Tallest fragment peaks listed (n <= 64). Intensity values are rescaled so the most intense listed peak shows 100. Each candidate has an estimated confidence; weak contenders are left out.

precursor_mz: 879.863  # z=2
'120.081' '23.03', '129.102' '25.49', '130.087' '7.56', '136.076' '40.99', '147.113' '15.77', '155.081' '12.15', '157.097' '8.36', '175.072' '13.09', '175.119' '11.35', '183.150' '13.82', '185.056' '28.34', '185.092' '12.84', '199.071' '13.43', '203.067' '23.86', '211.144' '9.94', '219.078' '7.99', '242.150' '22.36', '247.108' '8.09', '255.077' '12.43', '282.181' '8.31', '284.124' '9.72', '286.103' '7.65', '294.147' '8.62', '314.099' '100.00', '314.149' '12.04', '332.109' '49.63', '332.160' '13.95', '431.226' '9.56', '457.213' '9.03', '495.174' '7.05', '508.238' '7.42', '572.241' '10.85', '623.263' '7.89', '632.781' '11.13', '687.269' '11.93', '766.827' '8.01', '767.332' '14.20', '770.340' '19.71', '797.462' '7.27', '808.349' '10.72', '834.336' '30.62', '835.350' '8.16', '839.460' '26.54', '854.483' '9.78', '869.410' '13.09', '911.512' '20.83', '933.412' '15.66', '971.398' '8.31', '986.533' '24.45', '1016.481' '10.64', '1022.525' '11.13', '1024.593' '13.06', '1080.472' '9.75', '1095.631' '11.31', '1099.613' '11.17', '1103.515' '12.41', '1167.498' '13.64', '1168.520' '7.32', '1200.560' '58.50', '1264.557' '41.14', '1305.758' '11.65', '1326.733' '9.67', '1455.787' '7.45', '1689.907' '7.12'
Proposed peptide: DSEYPSFVFDDYM(+15.99)K
Assignment confidence: firm
PTMs: oxidation on M13
Monoisotopic mass: 1757.7131 Da
Matched intensity: 62%
Cleavages seen: 12 of 13
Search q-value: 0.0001
Observed mass: 1757.711 Da
Order taken from the database: D1-S2
Ions assigned:
b3-H2O	314.099
y10-CH4SO	1200.560
b3	332.109
y10	1264.557
Y immonium	136.076
y6	834.336
b2-H2O	185.056
y1-H2O	129.102
b2	203.067
F immonium	120.081
y6-CH4SO	770.340
y1	147.113
y7	933.412
int PSF	332.160
y9	1167.498
a2	175.072
y7-CH4SO	869.410
int PS	185.092
int PSF-H2O	314.149
y5	687.269
y10 2+	632.781
y4	572.241
y8	1080.472
int PSFV	431.226
y3	457.213
y2	294.147
int PS-CO	157.097
y1-NH3	130.087
y4-CH4SO	508.238
b4	495.174

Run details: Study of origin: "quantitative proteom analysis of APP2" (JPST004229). The specimen is from Arabidopsis thaliana. The protease here was trypsin. Mass spectrometer: Orbitrap Exploris 480. Fragmentation method: HCD.